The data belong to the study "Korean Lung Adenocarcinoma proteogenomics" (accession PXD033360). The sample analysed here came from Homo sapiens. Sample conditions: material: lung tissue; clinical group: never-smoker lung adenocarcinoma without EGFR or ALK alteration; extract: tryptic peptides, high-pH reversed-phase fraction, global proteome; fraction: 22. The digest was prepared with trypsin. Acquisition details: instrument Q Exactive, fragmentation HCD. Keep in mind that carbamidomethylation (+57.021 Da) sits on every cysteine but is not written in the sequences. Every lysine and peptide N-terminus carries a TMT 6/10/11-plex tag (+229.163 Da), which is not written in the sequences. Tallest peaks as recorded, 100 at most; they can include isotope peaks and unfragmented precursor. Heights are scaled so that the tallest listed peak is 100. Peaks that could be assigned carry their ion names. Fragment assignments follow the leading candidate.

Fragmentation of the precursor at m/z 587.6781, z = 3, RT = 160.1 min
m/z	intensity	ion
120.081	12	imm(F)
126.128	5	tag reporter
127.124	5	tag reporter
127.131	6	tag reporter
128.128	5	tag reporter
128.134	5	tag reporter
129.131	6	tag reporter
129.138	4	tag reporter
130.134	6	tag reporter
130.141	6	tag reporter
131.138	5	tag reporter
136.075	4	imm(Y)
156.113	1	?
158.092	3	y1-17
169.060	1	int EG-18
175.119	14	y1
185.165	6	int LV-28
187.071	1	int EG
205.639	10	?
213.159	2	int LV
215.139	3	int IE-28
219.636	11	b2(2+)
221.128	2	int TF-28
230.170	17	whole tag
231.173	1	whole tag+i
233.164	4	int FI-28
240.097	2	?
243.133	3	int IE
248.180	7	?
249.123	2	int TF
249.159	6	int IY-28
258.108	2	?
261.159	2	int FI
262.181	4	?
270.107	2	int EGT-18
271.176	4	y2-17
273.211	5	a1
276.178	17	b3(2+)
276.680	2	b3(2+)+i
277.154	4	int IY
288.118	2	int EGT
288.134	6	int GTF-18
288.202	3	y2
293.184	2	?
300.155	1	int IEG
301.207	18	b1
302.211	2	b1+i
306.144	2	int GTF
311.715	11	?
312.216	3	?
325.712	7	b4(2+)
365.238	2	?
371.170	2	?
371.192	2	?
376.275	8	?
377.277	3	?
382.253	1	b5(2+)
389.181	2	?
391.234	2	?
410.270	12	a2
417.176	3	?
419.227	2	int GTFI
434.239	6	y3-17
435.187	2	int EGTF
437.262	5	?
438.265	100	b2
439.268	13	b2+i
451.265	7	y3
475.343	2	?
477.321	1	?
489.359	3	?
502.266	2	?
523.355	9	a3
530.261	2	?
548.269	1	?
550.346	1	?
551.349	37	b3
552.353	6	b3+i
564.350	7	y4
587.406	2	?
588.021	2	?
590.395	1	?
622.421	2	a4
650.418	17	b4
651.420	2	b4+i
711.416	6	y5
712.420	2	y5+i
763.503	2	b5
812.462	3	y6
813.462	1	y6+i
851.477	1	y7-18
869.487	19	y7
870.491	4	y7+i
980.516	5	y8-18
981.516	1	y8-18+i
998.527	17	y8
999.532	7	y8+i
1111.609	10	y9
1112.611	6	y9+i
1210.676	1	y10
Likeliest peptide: AHLVIEGTFIYLR
P(correct): 99%
Alternative assignments: none close
PTMs: only the fixed ones; Theoretical neutral mass: 1760.0188 Da; Mass error: -3.6 ppm; Intensity explained: 86%; Cleavages seen: 12 of 12; Protein's organism: Homo sapiens; Observed mass: 1760.012 Da; Order taken from the database: none